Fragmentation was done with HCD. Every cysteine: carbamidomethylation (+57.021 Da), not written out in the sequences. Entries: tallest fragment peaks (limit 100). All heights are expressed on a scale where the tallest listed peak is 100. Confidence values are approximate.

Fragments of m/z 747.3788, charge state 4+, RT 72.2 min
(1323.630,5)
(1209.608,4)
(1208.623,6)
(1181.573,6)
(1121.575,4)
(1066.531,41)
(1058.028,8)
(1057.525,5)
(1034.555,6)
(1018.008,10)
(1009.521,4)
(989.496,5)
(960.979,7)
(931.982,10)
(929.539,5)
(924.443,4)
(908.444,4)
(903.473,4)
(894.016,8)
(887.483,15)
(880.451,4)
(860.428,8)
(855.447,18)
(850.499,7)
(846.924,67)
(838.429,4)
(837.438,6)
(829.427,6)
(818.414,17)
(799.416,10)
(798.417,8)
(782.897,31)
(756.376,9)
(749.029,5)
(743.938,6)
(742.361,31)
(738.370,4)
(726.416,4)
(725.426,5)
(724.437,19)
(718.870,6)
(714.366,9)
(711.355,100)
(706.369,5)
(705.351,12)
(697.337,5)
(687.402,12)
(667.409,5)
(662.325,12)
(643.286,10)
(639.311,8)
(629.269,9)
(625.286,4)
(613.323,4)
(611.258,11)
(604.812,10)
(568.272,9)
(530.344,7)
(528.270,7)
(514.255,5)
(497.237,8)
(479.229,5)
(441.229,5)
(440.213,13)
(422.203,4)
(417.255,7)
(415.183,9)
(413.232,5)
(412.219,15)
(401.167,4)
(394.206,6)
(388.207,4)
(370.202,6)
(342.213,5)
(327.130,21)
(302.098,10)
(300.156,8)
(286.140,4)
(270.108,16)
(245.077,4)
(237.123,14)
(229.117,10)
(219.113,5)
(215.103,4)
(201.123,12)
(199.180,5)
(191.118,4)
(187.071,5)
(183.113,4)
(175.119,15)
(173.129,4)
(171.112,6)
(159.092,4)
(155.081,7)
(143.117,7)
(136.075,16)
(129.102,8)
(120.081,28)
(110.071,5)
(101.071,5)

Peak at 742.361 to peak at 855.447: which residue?
Gap of 113.086 observed, consistent with residue mass 113.084 for leucine or isoleucine (L/I).

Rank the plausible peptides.
EVVDEGLIPGDGLGAAGLDSSFYGHLKRN
Match probability: 99%
Could also be: none close

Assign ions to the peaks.
| m/z | ion |
|---|---|
| 110.07 | Imm-H |
| 120.08 | Imm-F |
| 136.08 | Imm-Y |
| 143.12 | GL-CO internal |
| 155.08 | PG internal |
| 171.11 | GL internal |
| 187.07 | EG internal |
| 201.12 | a2 |
| 215.10 | VD internal |
| 229.12 | b2 |
| 245.08 | DE internal |
| 270.11 | PGD internal |
| 286.14 | DGL internal |
| 300.16 | EGL internal |
| 302.10 | DEG internal |
| 327.13 | PGDG internal |
| 401.17 | VDEG internal |
| 415.18 | DEGL internal |
| 417.26 | y3 |
| 440.21 | PGDGL internal |
| 497.24 | PGDGLG internal |
| 530.34 | y4 |
| 604.81 | y10 2+ |
| 611.26 | b6-H2O |
| 629.27 | b6 |
| 662.33 | y11 2+ |
| 667.41 | y5 |
| 711.36 | y21 3+ |
| 714.37 | a7 |
| 718.87 | y12 2+ |
| 738.37 | y13-H2O 2+ |
| 742.36 | b7 |
| 782.90 | y14 2+ |
| 818.41 | y15 2+ |
| 837.44 | b8-H2O |
| 838.43 | y16-NH3 2+ |
| 846.92 | y16 2+ |
| 855.45 | b8 |
| 887.48 | y7 |
| 903.47 | y17 2+ |
| 931.98 | y18 2+ |
| 989.50 | y19 2+ |
| 1009.52 | b10 |
| 1018.01 | y20 2+ |
| 1034.56 | y8 |
| 1057.53 | y21-H2O 2+ |
| 1058.03 | y21-NH3 2+ |
| 1066.53 | y21 2+ |
| 1121.58 | y9 |
| 1181.57 | b12 |
| 1208.62 | y10 |
| 1323.63 | y11 |

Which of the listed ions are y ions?
y3, y4, y5, y7, y8, y9, y10, y11, y12, y14, y15, y16, y17, y18, y19, y20 and y21.

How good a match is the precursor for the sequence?
Theoretical m/z 747.3781; mass error +1.0 ppm.